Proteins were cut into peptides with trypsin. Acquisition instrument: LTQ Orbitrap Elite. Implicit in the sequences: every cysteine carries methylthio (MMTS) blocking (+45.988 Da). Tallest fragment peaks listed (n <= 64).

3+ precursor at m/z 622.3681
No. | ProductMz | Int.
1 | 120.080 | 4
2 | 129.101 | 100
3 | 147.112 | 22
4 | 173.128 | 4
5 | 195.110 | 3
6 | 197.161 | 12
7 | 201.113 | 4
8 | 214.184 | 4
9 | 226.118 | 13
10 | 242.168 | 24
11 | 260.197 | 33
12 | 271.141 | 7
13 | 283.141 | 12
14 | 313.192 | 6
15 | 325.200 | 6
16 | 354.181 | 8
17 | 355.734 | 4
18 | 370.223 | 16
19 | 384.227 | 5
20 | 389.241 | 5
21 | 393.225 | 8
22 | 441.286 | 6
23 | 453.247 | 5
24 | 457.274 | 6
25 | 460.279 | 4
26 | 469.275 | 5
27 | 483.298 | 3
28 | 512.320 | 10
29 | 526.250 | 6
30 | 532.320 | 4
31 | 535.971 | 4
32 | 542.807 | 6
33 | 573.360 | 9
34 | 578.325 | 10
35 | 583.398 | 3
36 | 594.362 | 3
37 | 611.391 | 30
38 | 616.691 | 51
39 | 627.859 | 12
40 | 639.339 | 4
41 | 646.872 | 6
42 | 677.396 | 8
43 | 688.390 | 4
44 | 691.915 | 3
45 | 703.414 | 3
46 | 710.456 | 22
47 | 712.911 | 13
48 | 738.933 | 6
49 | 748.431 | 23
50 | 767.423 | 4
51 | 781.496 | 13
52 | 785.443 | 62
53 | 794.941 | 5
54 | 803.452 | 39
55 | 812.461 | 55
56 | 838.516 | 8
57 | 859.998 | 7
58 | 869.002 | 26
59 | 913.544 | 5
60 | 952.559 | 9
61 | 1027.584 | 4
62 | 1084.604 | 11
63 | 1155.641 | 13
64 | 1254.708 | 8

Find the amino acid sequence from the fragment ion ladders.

Precursor m/z 622.3681, charge 3+, neutral mass 1864.082 Da.

Here is the y series, read from the C-terminus and starting from water plus a proton (19.018):
y1 147.112: +128.094 = K
y2 260.197: +113.085 = L/I
y3 389.241: +129.044 = E
y4 460.279: +71.038 = A
y5 573.360: +113.081 = L/I
y6 688.390: +115.030 = tentatively D
y7 785.443: +97.053 = P
y8 913.544: +128.101 = K
y9 1027.584: +114.040 = N
y10 1084.604: +57.020 = G
y11 1155.641: +71.037 = A
y12 1254.708: +99.067 = V
Last y ion to whole peptide (MH+): 610.38 = a gap, not read here

Reading the b ions from the N-terminus, with a proton (1.007) as the start:
b ion 441.286: +440.279 = a gap, not read here
b ion 512.320: +71.034 = A
b ion 611.391: +99.071 = V
b ion 710.456: +99.065 = V
b ion 781.496: +71.040 = A
b ion 838.516: +57.020 = G
b ion 952.559: +114.043 = N

Partial sequence: (440.279 Da)AVVAGNKP(115.030 Da)LAELK. L is written for L/I.

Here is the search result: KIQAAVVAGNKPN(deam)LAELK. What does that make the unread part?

440.279: KIQA, 440.275 by calculation
115.030: N(deam), 115.027 by calculation
Peptide mass: 1864.078 Da (calculated).

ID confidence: 0.99
Ions assigned:
129.101 y1-H2O
147.112 y1
260.197 y2
271.141 int QAA
355.734 b7++
384.227 int IQAA
389.241 y3
393.225 y7++
441.286 b4
457.274 y8++
460.279 y4
512.320 b5
526.250 int PN(deam)LAE
532.320 b11-NH3++
542.807 y10++
573.360 y5
578.325 y11++
583.398 a6
594.362 b6-NH3
611.391 b6
616.691 parent-NH3+++
627.859 y12++
639.339 int PN(deam)LAEL
646.872 b13++
677.396 y13++
688.390 y6
703.414 b14++
710.456 b7
712.911 y14++
738.933 b15++
748.431 y15++
781.496 b8
785.443 y7
794.941 b16-NH3++
803.452 b16++
812.461 y16++
838.516 b9
859.998 b17++
869.002 y17++
913.544 y8
952.559 b10
1027.584 y9
1084.604 y10
1155.641 y11
1254.708 y12